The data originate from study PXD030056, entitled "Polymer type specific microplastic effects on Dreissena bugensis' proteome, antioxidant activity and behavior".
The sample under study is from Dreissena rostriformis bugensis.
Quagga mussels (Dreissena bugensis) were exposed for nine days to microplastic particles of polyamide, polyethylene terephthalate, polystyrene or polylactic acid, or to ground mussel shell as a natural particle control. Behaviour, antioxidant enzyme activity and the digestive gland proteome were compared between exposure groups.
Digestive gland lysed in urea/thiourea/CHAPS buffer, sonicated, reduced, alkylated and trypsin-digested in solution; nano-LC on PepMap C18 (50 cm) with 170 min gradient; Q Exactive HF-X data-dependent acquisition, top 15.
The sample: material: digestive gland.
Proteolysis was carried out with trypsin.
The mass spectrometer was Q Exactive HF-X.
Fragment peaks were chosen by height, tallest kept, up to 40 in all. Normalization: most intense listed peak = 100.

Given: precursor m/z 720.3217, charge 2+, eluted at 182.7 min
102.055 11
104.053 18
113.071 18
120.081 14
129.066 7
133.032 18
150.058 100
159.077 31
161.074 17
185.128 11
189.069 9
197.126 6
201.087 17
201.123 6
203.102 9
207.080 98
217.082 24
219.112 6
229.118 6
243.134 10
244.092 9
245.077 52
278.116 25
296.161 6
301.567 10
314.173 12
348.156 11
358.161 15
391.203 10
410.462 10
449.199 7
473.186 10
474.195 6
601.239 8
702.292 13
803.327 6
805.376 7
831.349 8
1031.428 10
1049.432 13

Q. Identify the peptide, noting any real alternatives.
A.
1. DELDQTFAELAGM, 0.99

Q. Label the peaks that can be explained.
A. 102.055 imm(E), 104.053 imm(M), 120.081 imm(F), 129.066 internal AG, 150.058 y1, 185.128 internal LA, 189.069 y2-H2O, 201.087 internal AE, 201.123 internal LD-CO, 207.080 y2, 217.082 a2, 219.112 internal FA, 229.118 internal LD, 243.134 internal EL, 244.092 internal DQ, 245.077 b2, 278.116 y3, 296.161 internal AEL-H2O, 314.173 internal AEL, 348.156 internal FAE, 358.161 b3, 391.203 y4, 449.199 internal TFAE, 473.186 b4, 601.239 b5, 702.292 b6, 831.349 b7-H2O, 1031.428 b9-H2O, 1049.432 b9

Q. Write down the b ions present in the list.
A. b2, b3, b4, b5, b6 and b9.

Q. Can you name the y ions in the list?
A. y1, y2, y3 and y4.